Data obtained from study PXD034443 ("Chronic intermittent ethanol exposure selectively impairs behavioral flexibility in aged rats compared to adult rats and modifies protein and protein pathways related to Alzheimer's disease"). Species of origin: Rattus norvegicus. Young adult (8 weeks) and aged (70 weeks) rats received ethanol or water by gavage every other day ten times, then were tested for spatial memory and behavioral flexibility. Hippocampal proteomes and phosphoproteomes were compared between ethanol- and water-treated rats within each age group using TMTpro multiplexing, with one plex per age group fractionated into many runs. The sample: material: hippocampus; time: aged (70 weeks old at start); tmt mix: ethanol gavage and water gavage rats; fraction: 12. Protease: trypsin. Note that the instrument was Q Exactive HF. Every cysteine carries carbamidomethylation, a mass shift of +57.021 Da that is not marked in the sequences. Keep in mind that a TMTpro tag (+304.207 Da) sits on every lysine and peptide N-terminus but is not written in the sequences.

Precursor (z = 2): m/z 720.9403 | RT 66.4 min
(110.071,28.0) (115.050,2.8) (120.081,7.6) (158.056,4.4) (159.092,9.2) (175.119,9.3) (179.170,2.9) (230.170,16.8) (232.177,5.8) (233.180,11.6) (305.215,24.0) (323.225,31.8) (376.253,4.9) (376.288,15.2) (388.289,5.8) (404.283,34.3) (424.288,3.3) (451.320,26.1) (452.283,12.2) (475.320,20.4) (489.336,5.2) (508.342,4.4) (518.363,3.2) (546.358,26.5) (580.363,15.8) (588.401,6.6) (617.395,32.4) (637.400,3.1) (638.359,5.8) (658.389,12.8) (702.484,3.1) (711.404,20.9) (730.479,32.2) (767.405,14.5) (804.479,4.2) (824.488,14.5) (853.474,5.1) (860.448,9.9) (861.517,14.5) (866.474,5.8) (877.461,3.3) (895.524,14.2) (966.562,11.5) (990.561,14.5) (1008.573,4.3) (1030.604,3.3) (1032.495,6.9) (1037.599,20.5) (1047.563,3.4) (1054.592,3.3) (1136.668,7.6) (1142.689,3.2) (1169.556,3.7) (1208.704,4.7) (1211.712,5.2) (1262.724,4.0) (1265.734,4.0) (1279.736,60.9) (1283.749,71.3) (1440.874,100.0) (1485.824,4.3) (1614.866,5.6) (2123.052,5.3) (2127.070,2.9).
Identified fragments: y1 at 451.32 | y2 at 580.36 | y3 at 711.40 | y4 at 824.49 | y5 at 895.52 | y6 at 966.56 | y7 at 1037.60 | b1 at 404.28 | b2 at 475.32 | b3 at 546.36 | b4 at 617.40 | b5 at 730.48 | b6 at 861.52 | b7 at 990.56 | a1 at 376.29 | a3 at 518.36 | a5 at 702.48 | precursor at 1440.87 | whole tag at 305.22
Leading candidate: VAAALMEK
Chance of being right: 99%
Next best: none close
Formula: C52[13C]14H115N11[15N]4O17S | Precursor error: -0.5 ppm | Share of listed intensity explained: 50% | Bond coverage: 7 of 7 | Order taken from the database: none